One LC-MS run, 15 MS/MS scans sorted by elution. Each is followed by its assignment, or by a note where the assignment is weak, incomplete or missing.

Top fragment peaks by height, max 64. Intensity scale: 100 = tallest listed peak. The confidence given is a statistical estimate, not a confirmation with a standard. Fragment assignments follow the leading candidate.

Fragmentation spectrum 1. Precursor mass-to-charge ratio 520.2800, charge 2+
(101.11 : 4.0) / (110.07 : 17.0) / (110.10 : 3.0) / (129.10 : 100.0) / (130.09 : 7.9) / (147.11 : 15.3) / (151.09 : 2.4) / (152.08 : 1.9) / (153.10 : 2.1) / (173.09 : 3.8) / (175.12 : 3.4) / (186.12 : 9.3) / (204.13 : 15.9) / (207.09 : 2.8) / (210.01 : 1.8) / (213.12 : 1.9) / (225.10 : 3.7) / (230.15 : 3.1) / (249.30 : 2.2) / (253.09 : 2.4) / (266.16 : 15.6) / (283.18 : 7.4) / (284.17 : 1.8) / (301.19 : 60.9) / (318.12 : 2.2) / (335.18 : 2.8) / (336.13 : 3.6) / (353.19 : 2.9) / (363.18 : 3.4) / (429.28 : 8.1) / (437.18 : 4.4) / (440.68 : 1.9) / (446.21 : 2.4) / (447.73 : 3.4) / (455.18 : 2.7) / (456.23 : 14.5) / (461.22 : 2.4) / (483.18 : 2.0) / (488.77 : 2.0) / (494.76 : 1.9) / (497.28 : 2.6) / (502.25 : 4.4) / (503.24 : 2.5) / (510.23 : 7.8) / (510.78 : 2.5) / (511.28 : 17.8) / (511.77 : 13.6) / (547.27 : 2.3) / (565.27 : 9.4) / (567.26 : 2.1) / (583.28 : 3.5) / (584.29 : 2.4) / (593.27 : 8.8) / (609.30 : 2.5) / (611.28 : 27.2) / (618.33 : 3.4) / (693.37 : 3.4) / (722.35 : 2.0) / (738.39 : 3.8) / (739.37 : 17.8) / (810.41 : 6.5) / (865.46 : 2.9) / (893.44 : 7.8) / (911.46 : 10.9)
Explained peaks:
a1 101.11
imm. H 110.07
y1-H2O 129.10
y1-NH3 130.09
y1 147.11
y2-H2O 186.12
y2 204.13
b2-NH3 213.12
internal S(+27.99)H-CO 225.10
b2 230.15
internal S(+27.99)H 253.09
internal HK 266.16
y3-H2O 283.18
y3 301.19
y4 429.28
y8++ 456.23
internal TES(+27.99)H 483.18
internal ES(+27.99)HK 510.23
precursor-H2O++ 511.28
precursor-NH3++ 511.77
b5-H2O 593.27
b5 611.28
b6-NH3 722.35
b6 739.37
y7 810.41
b8 893.44
y8 911.46
Candidate peptides:
1. KTES(+27.99)HKPGK | 0.85
Calculated mass: 1038.5458 Da
Precursor error: -0.3 ppm
Protein match: Histone H2A type 2-B (H2AC21, Q8IUE6)

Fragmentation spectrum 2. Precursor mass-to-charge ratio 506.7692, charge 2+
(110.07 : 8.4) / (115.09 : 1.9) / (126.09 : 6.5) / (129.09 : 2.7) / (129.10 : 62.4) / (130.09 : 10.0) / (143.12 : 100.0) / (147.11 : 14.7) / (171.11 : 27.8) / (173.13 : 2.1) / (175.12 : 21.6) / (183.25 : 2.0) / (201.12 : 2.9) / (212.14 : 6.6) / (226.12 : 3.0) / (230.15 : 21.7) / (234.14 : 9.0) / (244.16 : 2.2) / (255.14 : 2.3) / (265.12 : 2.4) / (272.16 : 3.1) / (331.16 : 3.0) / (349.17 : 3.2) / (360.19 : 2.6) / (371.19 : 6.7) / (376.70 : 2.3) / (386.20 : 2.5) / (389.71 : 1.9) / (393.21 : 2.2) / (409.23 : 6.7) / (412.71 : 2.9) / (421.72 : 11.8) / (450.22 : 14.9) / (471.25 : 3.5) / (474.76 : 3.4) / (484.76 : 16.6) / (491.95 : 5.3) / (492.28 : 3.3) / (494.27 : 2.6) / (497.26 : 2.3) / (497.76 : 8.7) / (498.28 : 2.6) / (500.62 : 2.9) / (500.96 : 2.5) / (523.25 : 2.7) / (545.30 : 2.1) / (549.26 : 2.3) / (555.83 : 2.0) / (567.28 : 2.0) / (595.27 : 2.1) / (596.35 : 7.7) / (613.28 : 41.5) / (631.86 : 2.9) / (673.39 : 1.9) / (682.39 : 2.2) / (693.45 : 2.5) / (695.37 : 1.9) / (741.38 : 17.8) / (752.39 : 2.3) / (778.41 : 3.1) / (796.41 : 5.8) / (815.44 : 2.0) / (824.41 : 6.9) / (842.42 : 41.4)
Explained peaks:
y1-H2O 129.10
y1-NH3 130.09
a2 143.12
y1 147.11
b2 171.11
internal VT-CO 173.13
internal VT 201.12
internal TK-H2O 212.14
internal TK 230.15
y2 234.14
a3 244.16
internal YT 265.12
b3 272.16
y3-H2O 331.16
y3 349.17
y6++ 371.19
internal TKY 393.21
y7-H2O++ 412.71
y7++ 421.72
y4 450.22
y8++ 471.25
internal VTKY 492.28
precursor-H2O++ 497.76
y5-H2O 595.27
y5 613.28
y6 741.38
y7-H2O 824.41
y7 842.42
Candidate peptides:
1. AVTKYTS(+27.99)SK | 0.85
Calculated mass: 1011.5237 Da
Precursor error: +0.2 ppm

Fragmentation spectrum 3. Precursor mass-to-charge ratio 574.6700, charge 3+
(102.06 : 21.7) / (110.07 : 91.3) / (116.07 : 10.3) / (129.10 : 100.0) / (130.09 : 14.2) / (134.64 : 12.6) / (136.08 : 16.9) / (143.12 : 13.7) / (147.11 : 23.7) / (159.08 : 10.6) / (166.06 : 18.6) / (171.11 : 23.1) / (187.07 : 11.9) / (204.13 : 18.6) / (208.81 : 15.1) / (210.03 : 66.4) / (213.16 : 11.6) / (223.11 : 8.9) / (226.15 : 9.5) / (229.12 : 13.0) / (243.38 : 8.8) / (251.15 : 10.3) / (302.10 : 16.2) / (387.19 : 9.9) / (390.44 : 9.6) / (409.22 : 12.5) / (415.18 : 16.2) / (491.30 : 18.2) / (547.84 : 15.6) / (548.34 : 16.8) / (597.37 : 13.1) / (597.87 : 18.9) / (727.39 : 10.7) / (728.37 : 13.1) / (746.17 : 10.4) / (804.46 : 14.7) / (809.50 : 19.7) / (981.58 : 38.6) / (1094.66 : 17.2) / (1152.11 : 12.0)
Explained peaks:
imm. E 102.06
imm. H 110.07
y1-H2O 129.10
y1-NH3 130.09
a2 143.12
y1 147.11
internal GE-CO 159.08
b2 171.11
internal GE 187.07
y2 204.13
internal IV 213.16
internal DI 229.12
internal GED 302.10
a4 387.19
internal TAHV 409.22
b4 415.18
y9++ 491.30
y10++ 547.84
y10++ iso1 548.34
y11++ 597.37
y11++ iso1 597.87
y15++ 804.46
y7 809.50
y9 981.58
y10 1094.66
Candidate peptides:
1. LGEDIVITAHVLKQGK isolated at M+1 | 0.99
Calculated mass: 1719.9883 Da
Protein match: Acyl-coenzyme A thioesterase 13 (ACOT13, Q9NPJ3)

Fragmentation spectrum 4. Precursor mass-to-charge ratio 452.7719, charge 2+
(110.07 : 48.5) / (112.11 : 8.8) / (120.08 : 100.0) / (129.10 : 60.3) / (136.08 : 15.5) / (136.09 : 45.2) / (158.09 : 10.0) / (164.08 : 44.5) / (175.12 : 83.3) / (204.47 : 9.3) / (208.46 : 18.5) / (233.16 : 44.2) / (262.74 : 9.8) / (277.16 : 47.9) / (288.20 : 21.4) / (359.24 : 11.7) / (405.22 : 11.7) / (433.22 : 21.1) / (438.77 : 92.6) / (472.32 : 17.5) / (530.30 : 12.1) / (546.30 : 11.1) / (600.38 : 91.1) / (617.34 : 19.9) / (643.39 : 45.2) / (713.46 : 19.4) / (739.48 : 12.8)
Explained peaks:
imm. F 120.08
y1-NH3 158.09
y1 175.12
y2 288.20
y3 359.24
a3 405.22
b3 433.22
y4 472.32
b4 546.30
b5 617.34
Candidate peptides:
1. (+42.01)-SRFLALR | 0.85
Calculated mass: 903.5290 Da
Precursor error: +0.2 ppm

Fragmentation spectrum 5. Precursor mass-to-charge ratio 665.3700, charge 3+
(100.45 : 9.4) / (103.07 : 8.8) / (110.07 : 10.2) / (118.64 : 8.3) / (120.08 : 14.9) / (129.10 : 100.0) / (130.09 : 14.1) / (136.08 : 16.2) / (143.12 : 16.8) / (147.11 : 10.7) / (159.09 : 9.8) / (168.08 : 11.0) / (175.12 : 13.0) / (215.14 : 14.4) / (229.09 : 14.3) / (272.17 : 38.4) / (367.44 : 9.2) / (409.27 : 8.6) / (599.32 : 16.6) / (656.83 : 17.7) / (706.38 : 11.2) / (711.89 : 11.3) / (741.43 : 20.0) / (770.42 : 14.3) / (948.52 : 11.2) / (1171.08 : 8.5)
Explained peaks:
y1 175.12
b3 229.09
y2 272.17
y10++ 599.32
y11++ 656.83
y12++ 706.38
y13++ 770.42
Candidate peptides:
1. GNGLIKVN(+0.98)GRPLEMIEPR | 0.90
Calculated mass: 1993.0779 Da
Precursor error: +5.2 ppm
Protein match: Small ribosomal subunit protein uS9 (RPS16, P62249)

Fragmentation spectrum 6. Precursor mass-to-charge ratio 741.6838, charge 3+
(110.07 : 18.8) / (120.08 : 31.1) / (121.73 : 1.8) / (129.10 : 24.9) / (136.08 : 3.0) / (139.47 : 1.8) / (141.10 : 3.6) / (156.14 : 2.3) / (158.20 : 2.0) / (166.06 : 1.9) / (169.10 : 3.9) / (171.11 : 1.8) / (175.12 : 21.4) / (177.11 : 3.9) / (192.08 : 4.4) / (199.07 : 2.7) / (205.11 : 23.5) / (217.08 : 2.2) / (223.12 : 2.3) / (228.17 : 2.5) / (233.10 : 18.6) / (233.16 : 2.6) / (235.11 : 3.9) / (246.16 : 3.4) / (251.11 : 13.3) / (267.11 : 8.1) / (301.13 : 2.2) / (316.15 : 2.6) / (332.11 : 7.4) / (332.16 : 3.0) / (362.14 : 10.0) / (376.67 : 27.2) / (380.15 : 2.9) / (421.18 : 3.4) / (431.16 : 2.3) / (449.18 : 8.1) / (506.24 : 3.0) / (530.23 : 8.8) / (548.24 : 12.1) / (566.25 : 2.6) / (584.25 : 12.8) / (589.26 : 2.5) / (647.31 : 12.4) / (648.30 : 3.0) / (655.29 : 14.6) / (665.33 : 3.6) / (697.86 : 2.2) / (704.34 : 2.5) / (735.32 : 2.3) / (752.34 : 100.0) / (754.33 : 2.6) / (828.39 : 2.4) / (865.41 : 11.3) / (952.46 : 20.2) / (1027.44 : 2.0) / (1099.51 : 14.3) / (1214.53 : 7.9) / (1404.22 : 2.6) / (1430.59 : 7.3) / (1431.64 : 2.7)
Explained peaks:
imm. H 110.07
imm. F 120.08
imm. Y 136.08
internal PA-CO 141.10
internal PA 169.10
y1 175.12
internal ES-H2O 199.07
internal ES 217.08
a2 223.12
internal VK 228.17
b2-H2O 233.10
internal FS 235.11
b2 251.11
internal HE 267.11
internal ESV 316.15
internal SED 332.11
internal PAY 332.16
b3-H2O 362.14
y6++ 376.67
b3 380.15
y3 421.18
b4-H2O 449.18
b5-H2O 548.24
b5 566.25
y4 584.25
b6-H2O 647.31
y5 655.29
b6 665.33
y6-NH3 735.32
y6 752.34
y7 865.41
y8 952.46
y9 1099.51
y10 1214.53
Candidate peptides:
1. (+42.01)-AHESVVKSEDFSLPAYMDR | 0.90
Calculated mass: 2222.0314 Da
Precursor error: -0.8 ppm
Protein match: Cytochrome c oxidase subunit 4 isoform 1, mitochondrial (COX4I1, P13073)

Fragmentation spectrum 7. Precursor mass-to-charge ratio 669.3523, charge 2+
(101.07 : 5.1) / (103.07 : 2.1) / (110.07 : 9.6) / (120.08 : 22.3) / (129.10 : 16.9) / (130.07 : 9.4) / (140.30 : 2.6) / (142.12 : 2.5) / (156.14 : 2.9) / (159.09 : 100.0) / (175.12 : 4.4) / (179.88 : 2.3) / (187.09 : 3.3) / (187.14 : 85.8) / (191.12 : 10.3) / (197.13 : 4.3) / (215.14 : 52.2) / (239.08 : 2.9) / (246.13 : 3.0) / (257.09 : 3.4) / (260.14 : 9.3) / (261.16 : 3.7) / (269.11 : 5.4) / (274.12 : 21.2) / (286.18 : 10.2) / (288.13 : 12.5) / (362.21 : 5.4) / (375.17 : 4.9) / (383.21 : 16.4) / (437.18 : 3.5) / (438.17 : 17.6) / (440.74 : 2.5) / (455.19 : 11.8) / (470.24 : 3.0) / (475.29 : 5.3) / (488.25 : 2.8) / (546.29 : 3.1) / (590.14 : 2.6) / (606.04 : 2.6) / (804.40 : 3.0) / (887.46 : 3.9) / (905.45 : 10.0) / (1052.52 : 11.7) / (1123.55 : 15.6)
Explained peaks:
imm. F 120.08
y1-H2O 129.10
a2 187.14
b2-H2O 197.13
b2 215.14
y2 261.16
b3 286.18
y3 362.21
y4 475.29
y7 804.40
y8-H2O 887.46
y8 905.45
y9 1052.52
y10 1123.55
Candidate peptides:
1. TLAFTS(+27.99)VDLTNK | 0.80

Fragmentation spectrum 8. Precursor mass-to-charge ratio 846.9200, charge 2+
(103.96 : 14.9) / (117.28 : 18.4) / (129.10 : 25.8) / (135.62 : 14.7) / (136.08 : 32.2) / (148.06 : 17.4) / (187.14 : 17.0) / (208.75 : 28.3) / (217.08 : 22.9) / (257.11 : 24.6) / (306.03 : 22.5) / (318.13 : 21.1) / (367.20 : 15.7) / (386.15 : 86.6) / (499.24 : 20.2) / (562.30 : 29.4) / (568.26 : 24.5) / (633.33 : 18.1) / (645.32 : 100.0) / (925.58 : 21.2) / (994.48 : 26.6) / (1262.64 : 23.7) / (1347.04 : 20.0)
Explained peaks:
y1-H2O 129.10
imm. Y 136.08
b2 257.11
b3 386.15
b4 499.24
b5-H2O 568.26
y6 645.32
y9 994.48
Candidate peptides:
1. (+42.01)-VDELSLYSVPEGQSK | 0.40

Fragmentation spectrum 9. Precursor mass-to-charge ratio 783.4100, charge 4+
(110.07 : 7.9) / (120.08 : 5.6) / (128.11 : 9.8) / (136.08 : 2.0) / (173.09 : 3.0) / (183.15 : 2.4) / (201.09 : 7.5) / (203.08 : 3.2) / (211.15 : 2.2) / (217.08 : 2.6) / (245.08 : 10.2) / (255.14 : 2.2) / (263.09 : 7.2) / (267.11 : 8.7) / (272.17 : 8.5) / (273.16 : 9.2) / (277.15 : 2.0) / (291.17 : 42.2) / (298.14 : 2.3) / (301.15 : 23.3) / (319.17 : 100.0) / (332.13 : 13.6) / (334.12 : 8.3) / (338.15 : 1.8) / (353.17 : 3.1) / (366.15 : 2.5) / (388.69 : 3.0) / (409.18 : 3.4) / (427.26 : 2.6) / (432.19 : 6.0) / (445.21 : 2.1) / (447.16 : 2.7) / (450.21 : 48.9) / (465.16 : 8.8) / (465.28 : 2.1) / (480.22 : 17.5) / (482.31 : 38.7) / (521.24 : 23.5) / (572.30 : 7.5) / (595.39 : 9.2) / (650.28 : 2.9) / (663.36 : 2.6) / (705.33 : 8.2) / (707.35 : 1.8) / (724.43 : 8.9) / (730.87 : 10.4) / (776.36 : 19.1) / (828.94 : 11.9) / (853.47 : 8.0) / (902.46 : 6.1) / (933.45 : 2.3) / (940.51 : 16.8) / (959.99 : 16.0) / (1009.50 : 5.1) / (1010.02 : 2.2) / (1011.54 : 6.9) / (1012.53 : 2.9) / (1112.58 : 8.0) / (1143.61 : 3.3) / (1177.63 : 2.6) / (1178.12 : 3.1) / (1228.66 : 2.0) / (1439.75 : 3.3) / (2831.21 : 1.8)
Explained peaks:
imm. H 110.07
imm. F 120.08
y2-NH3 255.14
b2 267.11
y2 272.17
b3 338.15
b8++ 353.17
b9++ 388.69
b4 409.18
y4-NH3 465.28
b5 480.22
y4 482.31
y5 595.39
b8 705.33
y6 724.43
b15++ 730.87
b9 776.36
b17++ 828.94
y7 853.47
b18++ 902.46
y8 940.51
b19++ 959.99
b20++ 1009.50
y9 1011.54
y10 1112.58
y21++ 1177.63
Candidate peptides:
1. HEAAAPAGAPLGFRNPVFDVTASEELPLPR isolated at M+1 | 0.99
Calculated mass: 3128.6043 Da
Protein match: Protein amnionless (AMN, Q9BXJ7)

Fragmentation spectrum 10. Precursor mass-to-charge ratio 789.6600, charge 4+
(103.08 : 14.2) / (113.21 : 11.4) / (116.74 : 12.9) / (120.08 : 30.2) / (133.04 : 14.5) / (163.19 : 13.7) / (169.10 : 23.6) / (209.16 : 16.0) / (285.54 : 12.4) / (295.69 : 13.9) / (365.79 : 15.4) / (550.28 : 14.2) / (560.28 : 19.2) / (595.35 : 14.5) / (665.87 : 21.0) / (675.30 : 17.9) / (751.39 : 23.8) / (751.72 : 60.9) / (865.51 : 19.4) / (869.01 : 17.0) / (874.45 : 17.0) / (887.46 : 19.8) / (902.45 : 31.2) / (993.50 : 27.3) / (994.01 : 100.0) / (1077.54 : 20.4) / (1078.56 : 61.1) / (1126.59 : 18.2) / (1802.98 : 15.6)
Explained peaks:
imm. F 120.08
imm. C(cam) 133.04
y5 560.28
b5 595.35
y6 675.30
y8 887.46
b7 902.45
y17++ 993.50
y17++ iso1 994.01
y19++ 1077.54
b9-H2O 1078.56
Candidate peptides:
1. LRIPDFC(+57.02)PPAPDQIDRFVQIVDEANAR isolated at M+3 | 0.90
Calculated mass: 3151.5873 Da
Protein match: Dual specificity protein phosphatase 23 (DUSP23, Q9BVJ7)

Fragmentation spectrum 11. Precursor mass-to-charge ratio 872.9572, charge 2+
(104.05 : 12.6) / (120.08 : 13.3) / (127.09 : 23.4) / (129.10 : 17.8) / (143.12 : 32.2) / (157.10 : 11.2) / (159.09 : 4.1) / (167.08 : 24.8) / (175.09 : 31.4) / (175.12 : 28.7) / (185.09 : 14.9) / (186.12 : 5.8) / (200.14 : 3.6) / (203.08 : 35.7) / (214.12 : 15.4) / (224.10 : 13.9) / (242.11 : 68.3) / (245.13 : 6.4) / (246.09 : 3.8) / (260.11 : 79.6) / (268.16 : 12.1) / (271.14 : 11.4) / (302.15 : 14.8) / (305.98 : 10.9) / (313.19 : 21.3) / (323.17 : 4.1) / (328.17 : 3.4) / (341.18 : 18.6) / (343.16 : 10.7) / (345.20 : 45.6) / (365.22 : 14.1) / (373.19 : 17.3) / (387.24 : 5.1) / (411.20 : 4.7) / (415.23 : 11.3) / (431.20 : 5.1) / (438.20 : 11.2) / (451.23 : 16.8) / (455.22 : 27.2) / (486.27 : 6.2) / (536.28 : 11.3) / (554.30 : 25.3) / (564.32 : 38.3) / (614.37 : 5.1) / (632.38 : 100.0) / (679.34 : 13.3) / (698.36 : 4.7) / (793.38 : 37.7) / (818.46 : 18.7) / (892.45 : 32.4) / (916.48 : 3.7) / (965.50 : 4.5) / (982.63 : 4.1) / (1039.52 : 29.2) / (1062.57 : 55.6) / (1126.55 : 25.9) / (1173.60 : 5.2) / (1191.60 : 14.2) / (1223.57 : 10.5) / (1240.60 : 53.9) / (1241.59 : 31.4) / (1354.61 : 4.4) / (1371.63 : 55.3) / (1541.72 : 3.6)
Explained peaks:
imm. F 120.08
y1-H2O 129.10
a2 157.10
imm. W 159.09
b2-H2O 167.08
b2 185.09
y2-H2O 200.14
a3 214.12
b3-H2O 224.10
b3 242.11
internal PGL 268.16
internal GVN 271.14
a4 313.19
b4-H2O 323.17
b4 341.18
internal NVE 343.16
y3 365.22
internal PGLF 415.23
internal PFW 431.20
b5-NH3 438.20
b5 455.22
internal PGLFA 486.27
b6-H2O 536.28
b6 554.30
y6 632.38
y7 818.46
y9 1062.57
y10-H2O 1173.60
y10 1191.60
Candidate peptides:
1. (+42.01)-AAGVNVEPFWPGLFAK | 0.80

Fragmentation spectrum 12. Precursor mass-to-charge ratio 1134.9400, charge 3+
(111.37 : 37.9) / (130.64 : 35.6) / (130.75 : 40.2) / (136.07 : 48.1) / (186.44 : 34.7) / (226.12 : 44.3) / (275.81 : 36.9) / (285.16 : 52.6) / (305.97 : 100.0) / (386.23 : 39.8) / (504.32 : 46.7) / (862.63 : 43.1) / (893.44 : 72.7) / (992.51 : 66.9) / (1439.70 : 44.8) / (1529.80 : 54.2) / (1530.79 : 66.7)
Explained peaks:
imm. Y 136.07
internal PQ 226.12
b4 504.32
y8 893.44
y9 992.51
y14 1529.80
y28++ 1530.79
Candidate peptides:
1. KLVYPPGFMGLAASLYYPQQAIVFAQVSGER isolated at M+2 | 0.55

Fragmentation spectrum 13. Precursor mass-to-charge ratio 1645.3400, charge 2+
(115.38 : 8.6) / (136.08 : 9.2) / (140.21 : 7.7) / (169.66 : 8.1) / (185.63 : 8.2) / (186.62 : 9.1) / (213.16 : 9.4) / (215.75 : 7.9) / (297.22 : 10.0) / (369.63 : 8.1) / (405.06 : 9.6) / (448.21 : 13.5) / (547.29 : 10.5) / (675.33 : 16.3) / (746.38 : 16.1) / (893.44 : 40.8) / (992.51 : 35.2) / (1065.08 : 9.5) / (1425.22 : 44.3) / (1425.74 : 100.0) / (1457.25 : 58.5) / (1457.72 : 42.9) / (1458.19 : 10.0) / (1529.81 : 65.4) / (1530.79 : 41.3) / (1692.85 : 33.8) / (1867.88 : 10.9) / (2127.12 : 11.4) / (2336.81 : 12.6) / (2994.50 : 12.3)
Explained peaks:
imm. Y 136.08
b2 213.16
y4 448.21
y5 547.29
y6 675.33
y7 746.38
y8 893.44
y9 992.51
y27++ 1457.25
y14 1529.81
y15 1692.85
y19 2127.12
Candidate peptides:
1. LVYPPGFM(+15.99)GLAASLYYPQQAIVFAQVSGER isolated at M+1 | 0.60
2. LVYPP(+15.99)GFMGLAASLYYPQQAIVFAQVSGER isolated at M+1 | 0.20
Protein match: MICOS complex subunit MIC26 (APOO, Q9BUR5)

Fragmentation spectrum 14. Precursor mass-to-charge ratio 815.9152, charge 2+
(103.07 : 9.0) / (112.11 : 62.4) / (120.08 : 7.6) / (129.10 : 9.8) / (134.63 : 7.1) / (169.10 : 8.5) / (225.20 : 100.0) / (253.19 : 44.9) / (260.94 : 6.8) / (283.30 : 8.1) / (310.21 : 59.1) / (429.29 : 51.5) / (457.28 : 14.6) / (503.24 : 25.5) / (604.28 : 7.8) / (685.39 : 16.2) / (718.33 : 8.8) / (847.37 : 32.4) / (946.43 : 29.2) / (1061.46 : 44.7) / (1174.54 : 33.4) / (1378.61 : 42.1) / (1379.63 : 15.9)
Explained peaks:
a1 112.11
imm. F 120.08
a2 225.20
b2 253.19
b3 310.21
a4 429.29
b4 457.28
y4 503.24
y5 604.28
b6 685.39
y6 718.33
y7 847.37
y8 946.43
y9 1061.46
y10 1174.54
y12 1378.61
Candidate peptides:
1. (+26.02)-LLGFLDVENTPC(+57.02)AR | 0.85
Calculated mass: 1629.8185 Da
Precursor error: -1.6 ppm
Protein match: Cytochrome c oxidase assembly protein COX20, mitochondrial (COX20, Q5RI15)

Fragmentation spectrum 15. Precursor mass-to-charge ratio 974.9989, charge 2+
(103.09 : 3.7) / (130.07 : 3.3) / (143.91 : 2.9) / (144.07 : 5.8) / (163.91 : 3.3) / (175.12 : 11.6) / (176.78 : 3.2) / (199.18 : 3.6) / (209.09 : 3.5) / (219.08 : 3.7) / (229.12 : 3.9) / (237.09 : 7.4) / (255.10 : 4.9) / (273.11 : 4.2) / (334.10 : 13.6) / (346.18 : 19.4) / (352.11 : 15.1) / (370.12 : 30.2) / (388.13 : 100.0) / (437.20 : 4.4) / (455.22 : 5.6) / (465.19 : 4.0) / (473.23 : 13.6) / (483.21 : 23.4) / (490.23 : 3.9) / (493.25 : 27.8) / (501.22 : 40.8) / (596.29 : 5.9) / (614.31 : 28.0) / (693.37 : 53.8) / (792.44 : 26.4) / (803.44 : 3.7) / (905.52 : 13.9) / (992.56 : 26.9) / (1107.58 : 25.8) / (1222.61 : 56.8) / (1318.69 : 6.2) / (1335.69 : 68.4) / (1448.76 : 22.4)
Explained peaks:
a1 144.07
y1 175.12
internal DL 229.12
b2-H2O 255.10
b2 273.11
y3 346.18
b3-H2O 370.12
b3 388.13
a4 473.23
b4-H2O 483.21
y4 493.25
b4 501.22
b5-H2O 596.29
b5 614.31
y6 693.37
y7 792.44
y8 905.52
y9 992.56
y10 1107.58
y11 1222.61
y12 1335.69
y13 1448.76
Candidate peptides:
1. (+42.01)-ETDLLLDDSLVSIFGNR | 0.85
Calculated mass: 1947.9789 Da
Precursor error: +2.2 ppm
Protein match: Peroxiredoxin-5, mitochondrial (PRDX5, P30044)

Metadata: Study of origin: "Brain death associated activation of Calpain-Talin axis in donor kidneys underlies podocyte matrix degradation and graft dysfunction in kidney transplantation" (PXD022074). Taxonomy: Homo sapiens. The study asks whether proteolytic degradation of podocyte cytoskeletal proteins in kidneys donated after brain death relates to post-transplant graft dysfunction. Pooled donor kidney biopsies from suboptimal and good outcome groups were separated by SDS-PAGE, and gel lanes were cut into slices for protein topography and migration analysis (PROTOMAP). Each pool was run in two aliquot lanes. Digested with trypsin. For these measurements the instrument was Q Exactive HF.